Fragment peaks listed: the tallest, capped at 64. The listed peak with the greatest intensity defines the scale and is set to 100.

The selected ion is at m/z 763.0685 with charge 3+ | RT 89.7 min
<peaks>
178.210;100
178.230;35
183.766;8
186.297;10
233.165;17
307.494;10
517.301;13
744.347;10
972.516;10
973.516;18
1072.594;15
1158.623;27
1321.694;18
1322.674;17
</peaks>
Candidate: IFTFGTWIYSVNK[+114.0429]EQLAR 0.60; else something unlisted 0.40
Observed mass: 2286.184 Da
Marked peaks: 972.516 [y7] | 1158.623 [y9 +SV] | 1321.694 [y10 +Y] | 233.165 [a2]

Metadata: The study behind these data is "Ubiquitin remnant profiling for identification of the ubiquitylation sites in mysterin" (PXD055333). This sample is of Homo sapiens origin. Sample conditions: strain: HEK293T; material: cells; extract: K-ε-GG ubiquitin remnant peptide enrichment. Digestion enzyme: trypsin. Instrument: Orbitrap Fusion Lumos, HCD.